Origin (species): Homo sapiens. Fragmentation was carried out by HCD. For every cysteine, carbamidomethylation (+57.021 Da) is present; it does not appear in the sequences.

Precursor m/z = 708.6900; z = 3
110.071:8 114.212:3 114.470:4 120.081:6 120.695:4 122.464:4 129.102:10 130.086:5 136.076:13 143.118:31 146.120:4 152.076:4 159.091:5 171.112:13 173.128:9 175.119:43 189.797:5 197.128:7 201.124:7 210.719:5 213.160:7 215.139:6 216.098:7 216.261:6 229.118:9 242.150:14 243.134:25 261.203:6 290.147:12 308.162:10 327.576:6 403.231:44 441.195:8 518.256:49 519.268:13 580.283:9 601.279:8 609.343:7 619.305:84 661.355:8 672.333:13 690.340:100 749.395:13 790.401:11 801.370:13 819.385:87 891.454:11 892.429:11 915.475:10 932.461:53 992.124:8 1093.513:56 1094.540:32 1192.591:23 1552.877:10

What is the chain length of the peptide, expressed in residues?
It has 20 residues.

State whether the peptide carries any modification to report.
Yes, namely deamidation on Q14.

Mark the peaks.
175.119 y1 +R
290.147 y2 +D
403.231 y3 +I
518.256 y4 +D
619.305 y5 +T
690.340 y6 +A
819.385 y7 +Q(+0.98)
932.461 y8 +L
171.112 b2 +GL
242.150 b3 +A
749.395 b8
1093.513 b11 +SQE
1192.591 b12 +V
672.333 y6-H2O
801.370 y7-H2O
143.118 a2
197.128 int PV
201.124 int EV-CO
213.160 int VL
215.139 int LQ(+0.98)-CO
216.098 int SQ
229.118 int EV
243.134 int LQ(+0.98)
110.071 immonium H

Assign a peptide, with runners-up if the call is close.
GLASSHPVSQEVLQ(+0.98)ATDIDR
Posterior probability: 0.99

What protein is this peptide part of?
Thyrotropin-releasing hormone-degrading ectoenzyme (TRHDE, Q9UKU6), residues 546 to 565.

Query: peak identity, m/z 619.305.
The peak at m/z 619.305 comes from y5, that is, the last 5 residues (TDIDR), charge 1+.